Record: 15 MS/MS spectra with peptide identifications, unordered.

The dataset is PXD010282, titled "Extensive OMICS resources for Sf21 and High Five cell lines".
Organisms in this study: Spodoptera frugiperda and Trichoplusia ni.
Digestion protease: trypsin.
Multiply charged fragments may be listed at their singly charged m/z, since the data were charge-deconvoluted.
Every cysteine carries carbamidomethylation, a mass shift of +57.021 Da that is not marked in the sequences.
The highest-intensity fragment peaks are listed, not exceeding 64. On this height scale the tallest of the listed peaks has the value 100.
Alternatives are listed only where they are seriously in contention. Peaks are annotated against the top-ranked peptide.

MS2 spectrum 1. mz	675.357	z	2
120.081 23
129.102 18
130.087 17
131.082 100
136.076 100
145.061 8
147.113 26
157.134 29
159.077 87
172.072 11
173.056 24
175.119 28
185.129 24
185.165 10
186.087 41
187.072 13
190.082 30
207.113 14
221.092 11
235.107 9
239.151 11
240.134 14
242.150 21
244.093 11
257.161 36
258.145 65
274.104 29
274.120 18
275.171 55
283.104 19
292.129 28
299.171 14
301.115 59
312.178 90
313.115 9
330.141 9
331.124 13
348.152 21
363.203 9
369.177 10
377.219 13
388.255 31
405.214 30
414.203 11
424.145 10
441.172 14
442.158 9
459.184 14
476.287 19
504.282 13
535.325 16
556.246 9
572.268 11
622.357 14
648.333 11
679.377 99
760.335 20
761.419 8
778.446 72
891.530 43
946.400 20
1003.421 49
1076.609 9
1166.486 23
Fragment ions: y1 at 147.113 | y2 at 275.171 | y3 at 388.255 | y4 at 535.325 | y5 at 622.357 | y6 at 679.377 | y7 at 778.446 | y8 at 891.530 | y10 at 1076.609 | b2 at 159.077 | b3 at 274.104 | b4 at 331.124 | b5 at 459.184 | b6 at 572.268 | y1-H2O at 129.102 | y1-NH3 at 130.087 | y2-H2O at 257.161 | y2-NH3 at 258.145 | y7-NH3 at 761.419 | b4-H2O at 313.115 | b5-H2O at 441.172 | b5-NH3 at 442.158 | a2 at 131.082 | internal-GS at 145.061 | internal-DG at 173.056 | internal-GQ at 186.087 | internal-AD at 187.072 | internal-SF-CO at 207.113 | internal-SF at 235.107 | internal-QL at 242.150 | internal-ADG at 244.093 | internal-GSF-H2O at 274.120 | internal-GSF at 292.129 | internal-GQL at 299.171 | internal-DGQ at 301.115 | internal-GSFI at 405.214 | F immonium at 120.081
Proposed peptide: SADGQLVGSFIQK, 0.99
PTMs: none | Theoretical neutral mass: 1348.6987 Da | Share of listed intensity explained: 64% | Cleavages seen: 11 of 12 | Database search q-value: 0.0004

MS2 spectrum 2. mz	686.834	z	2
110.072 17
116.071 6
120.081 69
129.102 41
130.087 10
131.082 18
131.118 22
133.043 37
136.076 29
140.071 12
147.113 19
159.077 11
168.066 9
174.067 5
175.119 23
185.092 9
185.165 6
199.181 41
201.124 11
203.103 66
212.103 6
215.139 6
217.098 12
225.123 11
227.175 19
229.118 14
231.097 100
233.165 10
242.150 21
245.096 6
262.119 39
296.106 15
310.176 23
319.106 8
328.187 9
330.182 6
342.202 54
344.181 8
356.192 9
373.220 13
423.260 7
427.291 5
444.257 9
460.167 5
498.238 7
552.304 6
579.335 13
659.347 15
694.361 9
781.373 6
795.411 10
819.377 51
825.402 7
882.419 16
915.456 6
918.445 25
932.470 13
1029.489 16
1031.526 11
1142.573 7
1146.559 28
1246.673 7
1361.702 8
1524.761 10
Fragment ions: y1 at 147.113 | y2 at 310.176 | y3 at 423.260 | y4 at 552.304 | y6 at 781.373 | y7 at 882.419 | y8 at 1029.489 | y9 at 1142.573 | b2 at 231.097 | b3 at 344.181 | y1-H2O at 129.102 | y1-NH3 at 130.087 | a2 at 203.103 | internal-TNDE at 460.167 | F immonium at 120.081 | Y immonium at 136.076
Proposed peptide: TEIFTNDELYK, 0.99
PTMs: none | Theoretical neutral mass: 1371.6558 Da | Share of listed intensity explained: 37% | Cleavages seen: 8 of 10 | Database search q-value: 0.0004 | Source protein: LanC-like protein 3 homolog (LOC118265779, A0A9R0EHW3)

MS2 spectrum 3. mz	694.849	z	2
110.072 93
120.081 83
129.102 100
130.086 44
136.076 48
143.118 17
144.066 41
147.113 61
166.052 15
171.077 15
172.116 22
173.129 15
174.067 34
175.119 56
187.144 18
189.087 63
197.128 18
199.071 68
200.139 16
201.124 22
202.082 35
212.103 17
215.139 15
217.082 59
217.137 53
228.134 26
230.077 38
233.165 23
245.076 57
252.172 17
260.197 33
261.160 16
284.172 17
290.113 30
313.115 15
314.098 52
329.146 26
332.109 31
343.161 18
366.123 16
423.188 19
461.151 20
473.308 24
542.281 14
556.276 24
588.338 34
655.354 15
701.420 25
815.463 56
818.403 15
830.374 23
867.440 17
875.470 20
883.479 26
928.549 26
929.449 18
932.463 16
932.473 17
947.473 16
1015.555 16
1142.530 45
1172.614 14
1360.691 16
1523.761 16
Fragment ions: y1 at 147.113 | y2 at 260.197 | y4 at 473.308 | y5 at 588.338 | y6 at 701.420 | y7 at 815.463 | y8 at 928.549 | y10 at 1172.614 | b2 at 217.082 | b3 at 332.109 | b4 at 461.151 | y1-H2O at 129.102 | y1-NH3 at 130.086 | b2-H2O at 199.071 | b3-H2O at 314.098 | a2 at 189.087 | internal-DNV at 329.146 | internal-NID at 343.161
Proposed peptide: DTDELNIDNVIK, 0.99
PTMs: none | Theoretical neutral mass: 1387.6831 Da | Share of listed intensity explained: 38% | Cleavages seen: 9 of 11 | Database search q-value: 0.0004

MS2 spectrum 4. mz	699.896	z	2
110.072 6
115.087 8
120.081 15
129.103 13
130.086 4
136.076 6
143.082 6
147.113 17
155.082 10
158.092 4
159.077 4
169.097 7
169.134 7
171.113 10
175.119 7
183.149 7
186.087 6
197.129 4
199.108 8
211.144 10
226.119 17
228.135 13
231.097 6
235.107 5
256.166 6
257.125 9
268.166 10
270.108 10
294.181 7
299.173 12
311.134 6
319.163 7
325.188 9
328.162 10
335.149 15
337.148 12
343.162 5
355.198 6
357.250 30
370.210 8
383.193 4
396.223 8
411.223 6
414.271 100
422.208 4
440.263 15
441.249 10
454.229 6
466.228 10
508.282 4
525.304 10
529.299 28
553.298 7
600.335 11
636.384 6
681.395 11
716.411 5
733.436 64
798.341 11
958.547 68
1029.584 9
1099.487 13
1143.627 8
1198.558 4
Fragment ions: y1 at 175.119 | y4 at 440.263 | y6 at 636.384 | y7 at 733.436 | y9 at 958.547 | y10 at 1029.584 | y11 at 1143.627 | b2 at 143.082 | b3 at 256.166 | b4 at 370.210 | b5 at 441.249 | y1-NH3 at 158.092 | y7-NH3 at 716.411 | a2 at 115.087 | internal-VPA at 268.166 | internal-PPV at 294.181 | internal-ALN at 299.173 | internal-LNAP at 396.223
Proposed peptide: AALNAPQPPVPAPR, 0.99
PTMs: none | Theoretical neutral mass: 1397.7779 Da | Share of listed intensity explained: 33% | Cleavages seen: 8 of 13 | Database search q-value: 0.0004

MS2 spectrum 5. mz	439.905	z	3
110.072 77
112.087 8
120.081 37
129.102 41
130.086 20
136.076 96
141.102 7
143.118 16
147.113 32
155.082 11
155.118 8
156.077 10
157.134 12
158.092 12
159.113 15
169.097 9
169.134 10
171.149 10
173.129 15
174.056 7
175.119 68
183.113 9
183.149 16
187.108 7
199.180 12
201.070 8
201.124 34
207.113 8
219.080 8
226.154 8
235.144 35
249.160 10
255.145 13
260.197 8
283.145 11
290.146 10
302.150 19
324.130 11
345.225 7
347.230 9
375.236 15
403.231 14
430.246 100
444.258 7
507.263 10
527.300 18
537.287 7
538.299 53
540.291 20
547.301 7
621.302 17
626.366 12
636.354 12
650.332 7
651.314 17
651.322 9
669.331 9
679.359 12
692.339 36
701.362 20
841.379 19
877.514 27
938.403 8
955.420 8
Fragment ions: y1 at 147.113 | y2 at 260.197 | y3 at 347.230 | y4 at 507.263 | y5 at 621.302 | y6 at 692.339 | b2 at 226.154 | b4 at 430.246 | b5 at 527.300 | b6 at 626.366 | y1-H2O at 129.102 | y1-NH3 at 130.086 | y5-H2O²⁺ at 302.150 | b4-NH3²⁺ at 207.113 | b5-H2O²⁺ at 255.145 | F immonium at 120.081
Proposed peptide: KPGFPVANCSIK, 0.99
PTMs: only the fixed ones | Theoretical neutral mass: 1316.6911 Da | Share of listed intensity explained: 32% | Cleavages seen: 9 of 11 | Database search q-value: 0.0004

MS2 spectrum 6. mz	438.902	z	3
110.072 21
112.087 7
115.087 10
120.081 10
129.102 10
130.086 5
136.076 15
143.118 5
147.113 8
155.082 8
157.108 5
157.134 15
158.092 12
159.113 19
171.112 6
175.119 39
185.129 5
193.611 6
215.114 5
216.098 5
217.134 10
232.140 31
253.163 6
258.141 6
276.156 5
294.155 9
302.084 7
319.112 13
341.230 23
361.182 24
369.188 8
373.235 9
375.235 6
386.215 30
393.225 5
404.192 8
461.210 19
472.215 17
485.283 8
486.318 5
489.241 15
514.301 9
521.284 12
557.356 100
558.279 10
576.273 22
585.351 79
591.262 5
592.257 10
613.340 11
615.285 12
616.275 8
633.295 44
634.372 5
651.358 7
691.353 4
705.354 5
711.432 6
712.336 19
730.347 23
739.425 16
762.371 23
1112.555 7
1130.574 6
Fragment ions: y1 at 175.119 | y2 at 232.140 | y3 at 361.182 | y4 at 489.241 | y5 at 576.273 | y6 at 633.295 | y7 at 730.347 | y10 at 1130.574 | b2 at 185.129 | b3 at 341.230 | b5 at 585.351 | b7 at 739.425 | y1-H2O at 157.108 | y1-NH3 at 158.092 | y2-NH3 at 215.114 | y4-NH3 at 472.215 | y6-H2O at 615.285 | y7-H2O at 712.336 | y10-H2O at 1112.555 | a2 at 157.134 | a5 at 557.356 | a7 at 711.432 | internal-PG at 155.082 | internal-SQ at 216.098 | R-NH3 immonium at 112.087 | F immonium at 120.081
Proposed peptide: ALRPFPGSQEGR, 0.99
PTMs: none | Theoretical neutral mass: 1313.6840 Da | Share of listed intensity explained: 60% | Cleavages seen: 9 of 11 | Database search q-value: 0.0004

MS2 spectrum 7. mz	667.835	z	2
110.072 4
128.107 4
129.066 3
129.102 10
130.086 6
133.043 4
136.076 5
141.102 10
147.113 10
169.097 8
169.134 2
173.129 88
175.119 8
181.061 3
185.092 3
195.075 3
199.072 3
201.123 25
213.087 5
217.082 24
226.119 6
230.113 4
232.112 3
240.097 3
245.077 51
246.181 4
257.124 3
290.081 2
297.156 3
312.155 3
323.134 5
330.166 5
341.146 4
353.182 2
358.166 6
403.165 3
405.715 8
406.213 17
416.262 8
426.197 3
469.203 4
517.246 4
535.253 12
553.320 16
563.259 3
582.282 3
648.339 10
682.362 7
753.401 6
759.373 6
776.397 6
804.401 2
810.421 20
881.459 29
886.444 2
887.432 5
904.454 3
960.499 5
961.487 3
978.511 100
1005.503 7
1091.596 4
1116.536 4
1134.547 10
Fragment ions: y1 at 147.113 | y2 at 246.181 | y3 at 406.213 | y4 at 535.253 | y5 at 648.339 | y6 at 776.397 | y7 at 904.454 | y8 at 1005.503 | y9 at 1134.547 | b2 at 201.123 | b3 at 330.166 | y1-H2O at 129.102 | y1-NH3 at 130.086 | y4-H2O at 517.246 | y6-NH3 at 759.373 | y7-H2O at 886.444 | y7-NH3 at 887.432 | y9-H2O at 1116.536 | b3-H2O at 312.155 | a2 at 173.129 | internal-LEC at 403.165 | C(cam) immonium at 133.043
Proposed peptide: TVETQQLECVK, 0.99
PTMs: only the fixed ones | Theoretical neutral mass: 1333.6548 Da | Share of listed intensity explained: 38% | Cleavages seen: 9 of 10 | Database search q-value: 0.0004

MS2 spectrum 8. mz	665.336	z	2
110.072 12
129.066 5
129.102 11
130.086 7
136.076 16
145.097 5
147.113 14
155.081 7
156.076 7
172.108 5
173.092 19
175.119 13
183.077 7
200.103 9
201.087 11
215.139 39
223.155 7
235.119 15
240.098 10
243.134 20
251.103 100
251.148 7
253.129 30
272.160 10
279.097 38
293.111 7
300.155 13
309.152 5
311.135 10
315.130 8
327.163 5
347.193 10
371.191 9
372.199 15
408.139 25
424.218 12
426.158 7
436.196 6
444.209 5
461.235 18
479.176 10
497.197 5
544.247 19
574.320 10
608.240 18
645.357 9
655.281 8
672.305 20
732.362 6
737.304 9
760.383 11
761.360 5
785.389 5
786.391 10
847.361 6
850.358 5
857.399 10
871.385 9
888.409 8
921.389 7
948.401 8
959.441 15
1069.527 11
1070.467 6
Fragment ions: y1 at 147.113 | y3 at 347.193 | y4 at 461.235 | y5 at 574.320 | y6 at 645.357 | y7 at 760.383 | b2 at 243.134 | b3 at 371.191 | y1-H2O at 129.102 | y1-NH3 at 130.086 | y4-NH3 at 444.209 | y10-H2O at 1069.527 | b4-H2O at 424.218 | a2 at 215.139 | internal-DAL at 300.155 | internal-AQD at 315.130
Proposed peptide: LEQAQDALNAEK, 0.99
PTMs: none | Theoretical neutral mass: 1328.6572 Da | Share of listed intensity explained: 25% | Cleavages seen: 8 of 11 | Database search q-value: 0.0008

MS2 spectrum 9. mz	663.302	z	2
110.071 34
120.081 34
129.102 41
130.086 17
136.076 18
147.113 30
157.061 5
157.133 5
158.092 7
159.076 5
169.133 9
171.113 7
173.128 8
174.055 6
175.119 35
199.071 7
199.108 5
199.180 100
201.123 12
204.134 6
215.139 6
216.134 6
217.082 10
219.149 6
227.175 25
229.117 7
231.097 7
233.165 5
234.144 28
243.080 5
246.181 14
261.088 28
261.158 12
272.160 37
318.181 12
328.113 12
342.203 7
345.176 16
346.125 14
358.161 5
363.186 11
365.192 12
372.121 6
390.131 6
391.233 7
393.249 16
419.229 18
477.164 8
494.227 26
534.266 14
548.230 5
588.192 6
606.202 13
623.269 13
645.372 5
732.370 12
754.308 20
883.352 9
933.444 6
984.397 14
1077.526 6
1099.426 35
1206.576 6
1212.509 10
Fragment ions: y1 at 147.113 | y2 at 234.144 | y3 at 363.186 | y4 at 494.227 | y5 at 623.269 | y6 at 754.308 | y7 at 883.352 | y8 at 984.397 | y9 at 1099.426 | y10 at 1212.509 | b2 at 227.175 | b3 at 342.203 | y1-H2O at 129.102 | y1-NH3 at 130.086 | y2-H2O at 216.134 | y3-H2O at 345.176 | a2 at 199.180 | internal-DTE-H2O at 328.113 | internal-DTE at 346.125 | internal-EME-H2O at 372.121 | internal-EME at 390.131 | internal-DTEM at 477.164
Proposed peptide: ILDTEMEMESK, 0.99
PTMs: none | Theoretical neutral mass: 1324.5891 Da | Share of listed intensity explained: 49% | Cleavages seen: 10 of 10 | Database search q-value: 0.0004

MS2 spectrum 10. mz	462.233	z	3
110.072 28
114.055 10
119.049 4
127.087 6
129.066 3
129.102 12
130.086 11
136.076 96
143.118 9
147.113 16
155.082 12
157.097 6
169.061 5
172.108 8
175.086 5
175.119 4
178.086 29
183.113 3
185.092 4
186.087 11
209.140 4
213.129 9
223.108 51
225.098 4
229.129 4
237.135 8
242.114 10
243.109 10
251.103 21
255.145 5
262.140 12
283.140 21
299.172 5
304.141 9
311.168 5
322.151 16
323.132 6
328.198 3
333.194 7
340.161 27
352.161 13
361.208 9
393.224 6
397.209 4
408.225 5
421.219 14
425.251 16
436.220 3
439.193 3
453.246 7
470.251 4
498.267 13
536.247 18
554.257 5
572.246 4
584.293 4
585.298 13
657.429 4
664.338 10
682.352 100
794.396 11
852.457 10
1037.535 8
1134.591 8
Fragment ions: y1 at 147.113 | y2 at 262.140 | y3 at 361.208 | y4 at 498.267 | y5 at 585.298 | y6 at 682.352 | y8 at 852.457 | y10 at 1037.535 | y11 at 1134.591 | b2 at 251.103 | y1-H2O at 129.102 | y1-NH3 at 130.086 | y6-H2O at 664.338 | b6-H2O at 572.246 | a2 at 223.108 | internal-PG-CO at 127.087 | internal-PG at 155.082 | internal-SP-CO at 157.097 | internal-SP at 185.092 | internal-GQ at 186.087 | internal-HV-CO at 209.140 | internal-SH at 225.098 | internal-HV at 237.135 | internal-SPG at 242.114 | internal-GQG at 243.109 | internal-PGQ at 283.140 | internal-QGI at 299.172 | internal-PSH-H2O at 304.141 | internal-PSH at 322.151 | internal-PGQG at 340.161 | internal-HVD at 352.161 | internal-PSHV at 421.219 | internal-SHVD at 439.193 | internal-PGQGI at 453.246 | internal-PSHVD at 536.247 | H immonium at 110.072 | Y immonium at 136.076
Proposed peptide: YSPGQGIPSHVDK, 0.99
PTMs: none | Theoretical neutral mass: 1383.6783 Da | Share of listed intensity explained: 78% | Cleavages seen: 9 of 12 | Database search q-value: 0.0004 | Source protein: Alkylated DNA repair protein alkB homolog 8 (LOC118263392, A0A9R0F4A7)

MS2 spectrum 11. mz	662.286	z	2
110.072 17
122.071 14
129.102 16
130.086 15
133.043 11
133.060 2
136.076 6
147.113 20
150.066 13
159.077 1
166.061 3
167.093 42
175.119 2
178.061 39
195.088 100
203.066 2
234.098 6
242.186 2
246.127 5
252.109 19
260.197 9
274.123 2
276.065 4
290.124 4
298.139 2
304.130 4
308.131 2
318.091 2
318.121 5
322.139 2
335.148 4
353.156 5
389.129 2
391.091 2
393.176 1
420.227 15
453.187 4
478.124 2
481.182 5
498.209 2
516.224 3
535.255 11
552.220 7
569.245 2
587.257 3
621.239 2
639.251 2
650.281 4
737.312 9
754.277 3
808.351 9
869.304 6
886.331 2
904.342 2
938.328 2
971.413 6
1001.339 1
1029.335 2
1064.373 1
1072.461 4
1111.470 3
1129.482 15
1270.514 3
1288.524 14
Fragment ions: y1 at 147.113 | y2 at 260.197 | y3 at 420.227 | y4 at 535.255 | y5 at 650.281 | y6 at 737.312 | y7 at 808.351 | y8 at 971.413 | y9 at 1072.461 | y10 at 1129.482 | b2 at 195.088 | b3 at 252.109 | b4 at 353.156 | b5 at 516.224 | b6 at 587.257 | b9 at 904.342 | b10 at 1064.373 | y1-H2O at 129.102 | y1-NH3 at 130.086 | y2-H2O at 242.186 | y10-H2O at 1111.470 | b3-H2O at 234.098 | b4-H2O at 335.148 | b5-H2O at 498.209 | b6-H2O at 569.245 | b9-H2O at 886.331 | a2 at 167.093 | internal-GT at 159.077 | internal-SD at 203.066 | internal-CL-CO at 246.127 | internal-CL at 274.123 | internal-DC at 276.065 | internal-GTY-H2O at 304.130 | internal-SDD at 318.091 | internal-GTY at 322.139 | internal-ASDD at 389.129 | internal-DDC at 391.091 | internal-GTYA at 393.176 | internal-SDDC at 478.124 | H immonium at 110.072 | C(cam) immonium at 133.043 | Y immonium at 136.076
Proposed peptide: GHGTYASDDCLK, 0.99
PTMs: only the fixed ones | Theoretical neutral mass: 1322.5561 Da | Share of listed intensity explained: 74% | Cleavages seen: 10 of 11 | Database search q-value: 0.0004 | Source protein: Exosome complex component RRP4 (LOC118262626, A0A2H1W0G5)

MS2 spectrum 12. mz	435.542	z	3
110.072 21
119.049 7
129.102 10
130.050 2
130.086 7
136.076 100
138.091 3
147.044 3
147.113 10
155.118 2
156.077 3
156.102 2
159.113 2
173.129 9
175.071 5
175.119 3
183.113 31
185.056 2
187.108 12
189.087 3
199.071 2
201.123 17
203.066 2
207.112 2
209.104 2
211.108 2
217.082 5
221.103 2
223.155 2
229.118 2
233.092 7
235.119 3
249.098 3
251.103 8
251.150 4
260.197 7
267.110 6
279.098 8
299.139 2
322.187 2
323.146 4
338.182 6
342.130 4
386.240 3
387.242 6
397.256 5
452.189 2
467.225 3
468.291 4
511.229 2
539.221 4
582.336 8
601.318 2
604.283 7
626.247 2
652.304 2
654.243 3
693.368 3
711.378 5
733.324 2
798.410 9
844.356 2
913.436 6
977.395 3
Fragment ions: y1 at 147.113 | y2 at 260.197 | y3 at 397.256 | y4 at 468.291 | y5 at 582.336 | y6 at 711.378 | y7 at 798.410 | y8 at 913.436 | b2 at 229.118 | y1-H2O at 129.102 | y1-NH3 at 130.086 | y6-H2O at 693.368 | b2-H2O at 211.108 | a2 at 201.123 | internal-DS-CO at 175.071 | internal-DS-H2O at 185.056 | internal-SE-CO at 189.087 | internal-SE-H2O at 199.071 | internal-DS at 203.066 | internal-AH at 209.104 | internal-SE at 217.082 | internal-HI-CO at 223.155 | internal-YD-CO at 251.103 | internal-HI at 251.150 | internal-YD at 279.098 | internal-AHI at 322.187 | internal-NAH at 323.146 | internal-ENAH at 452.189 | H immonium at 110.072 | Y immonium at 136.076
Proposed peptide: EVYDSENAHIK, 0.99
PTMs: none | Theoretical neutral mass: 1303.6044 Da | Share of listed intensity explained: 64% | Cleavages seen: 9 of 10 | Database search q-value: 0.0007

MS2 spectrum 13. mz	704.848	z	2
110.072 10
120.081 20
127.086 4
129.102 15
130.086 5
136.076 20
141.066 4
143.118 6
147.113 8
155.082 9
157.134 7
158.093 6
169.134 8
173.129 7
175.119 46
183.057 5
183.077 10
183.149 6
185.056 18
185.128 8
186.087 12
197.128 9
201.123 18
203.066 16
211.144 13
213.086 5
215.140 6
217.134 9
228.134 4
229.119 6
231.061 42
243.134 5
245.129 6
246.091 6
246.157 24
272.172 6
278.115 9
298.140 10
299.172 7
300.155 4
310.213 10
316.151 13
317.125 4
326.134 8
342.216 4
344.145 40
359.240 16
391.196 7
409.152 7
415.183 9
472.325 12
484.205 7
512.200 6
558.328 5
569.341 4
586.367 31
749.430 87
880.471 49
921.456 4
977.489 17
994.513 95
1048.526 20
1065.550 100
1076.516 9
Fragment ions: y1 at 175.119 | y2 at 246.157 | y3 at 359.240 | y4 at 472.325 | y5 at 586.367 | y6 at 749.430 | y7 at 880.471 | y8 at 994.513 | y9 at 1065.550 | b2 at 231.061 | b3 at 344.145 | b4 at 415.183 | y1-NH3 at 158.093 | y3-NH3 at 342.216 | y5-NH3 at 569.341 | y8-NH3 at 977.489 | y9-NH3 at 1048.526 | b3-H2O at 326.134 | b5-NH3 at 512.200 | a2 at 203.066 | a3 at 316.151 | internal-IA-CO at 157.134 | internal-IA at 185.128 | internal-AN at 186.087 | internal-DI-CO at 201.123 | internal-NL at 228.134 | internal-DI at 229.119 | internal-NM at 246.091 | internal-YN at 278.115 | internal-IAN at 299.172 | internal-DIA at 300.155 | internal-ANM at 317.125 | internal-YNL at 391.196 | internal-NMY at 409.152 | Y immonium at 136.076
Proposed peptide: DDIANMYNLLAR, 0.99
PTMs: none | Theoretical neutral mass: 1407.6816 Da | Share of listed intensity explained: 76% | Cleavages seen: 10 of 11 | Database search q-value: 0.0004

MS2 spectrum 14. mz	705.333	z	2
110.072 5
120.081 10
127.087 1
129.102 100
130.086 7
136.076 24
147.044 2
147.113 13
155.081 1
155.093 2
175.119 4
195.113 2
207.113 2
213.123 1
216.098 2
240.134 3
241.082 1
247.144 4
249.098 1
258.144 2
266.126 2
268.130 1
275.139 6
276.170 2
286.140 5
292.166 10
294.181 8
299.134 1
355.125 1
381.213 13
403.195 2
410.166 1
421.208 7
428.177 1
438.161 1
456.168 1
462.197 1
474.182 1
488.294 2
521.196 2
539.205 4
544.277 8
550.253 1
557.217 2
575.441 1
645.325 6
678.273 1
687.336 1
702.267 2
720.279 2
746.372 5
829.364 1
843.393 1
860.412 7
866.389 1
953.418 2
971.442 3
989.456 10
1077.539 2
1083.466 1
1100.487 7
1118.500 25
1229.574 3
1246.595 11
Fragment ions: y1 at 147.113 | y2 at 294.181 | y3 at 381.213 | y4 at 544.277 | y5 at 645.325 | y6 at 746.372 | y7 at 860.412 | y8 at 989.456 | y9 at 1118.500 | y10 at 1246.595 | b2 at 292.166 | b3 at 421.208 | b4 at 550.253 | b7 at 866.389 | y1-H2O at 129.102 | y1-NH3 at 130.086 | y2-H2O at 276.170 | y7-NH3 at 843.393 | y8-H2O at 971.442 | y9-H2O at 1100.487 | y10-NH3 at 1229.574 | b2-NH3 at 275.139 | b3-H2O at 403.195 | internal-NT at 216.098 | internal-KE-H2O at 240.134 | internal-KE at 258.144 | internal-EENT at 474.182 | F immonium at 120.081 | Y immonium at 136.076
Proposed peptide: YKEENTTYSFK, 0.99
PTMs: none | Theoretical neutral mass: 1408.6511 Da | Share of listed intensity explained: 81% | Cleavages seen: 10 of 10 | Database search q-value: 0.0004 | Source protein: procollagen-proline 4-dioxygenase (LOC118282117, A0A2H1V446)

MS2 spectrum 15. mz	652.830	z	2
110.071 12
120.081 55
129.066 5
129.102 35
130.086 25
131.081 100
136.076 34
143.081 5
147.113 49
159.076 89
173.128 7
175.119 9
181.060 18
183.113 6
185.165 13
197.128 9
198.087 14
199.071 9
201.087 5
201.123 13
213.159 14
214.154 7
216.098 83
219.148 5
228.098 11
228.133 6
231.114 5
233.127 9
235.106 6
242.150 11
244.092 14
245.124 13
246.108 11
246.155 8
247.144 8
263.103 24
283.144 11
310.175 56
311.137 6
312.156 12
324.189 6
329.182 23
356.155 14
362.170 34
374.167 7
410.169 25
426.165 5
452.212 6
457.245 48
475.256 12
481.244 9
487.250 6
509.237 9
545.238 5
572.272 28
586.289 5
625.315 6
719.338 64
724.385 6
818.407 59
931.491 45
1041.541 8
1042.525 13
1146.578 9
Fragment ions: y1 at 147.113 | y2 at 310.175 | y3 at 457.245 | y4 at 572.272 | y5 at 719.338 | y6 at 818.407 | y7 at 931.491 | y9 at 1146.578 | b2 at 159.076 | b3 at 246.108 | b4 at 374.167 | b5 at 487.250 | y1-H2O at 129.102 | y1-NH3 at 130.086 | y8-H2O at 1041.541 | y8-NH3 at 1042.525 | b3-H2O at 228.098 | b4-H2O at 356.155 | a2 at 131.081 | internal-LV-CO at 185.165 | internal-SQ-H2O at 198.087 | internal-LV at 213.159 | internal-QL-CO at 214.154 | internal-SQ at 216.098 | internal-VF-CO at 219.148 | internal-FD-CO at 235.106 | internal-QL at 242.150 | internal-VF at 247.144 | internal-FD at 263.103 | internal-FY-CO at 283.144 | internal-FY at 311.137 | internal-SQL at 329.182 | internal-VFD at 362.170 | internal-FDF at 410.169 | internal-DFY at 426.165 | internal-LVFD at 475.256 | internal-VFDF at 509.237 | F immonium at 120.081 | Y immonium at 136.076
Proposed peptide: SASQLVFDFYK, 0.99
PTMs: none | Theoretical neutral mass: 1303.6449 Da | Share of listed intensity explained: 84% | Cleavages seen: 9 of 10 | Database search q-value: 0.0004 | Source protein: Exosome complex component RRP46 (LOC118275410, A0A9R0EPN0)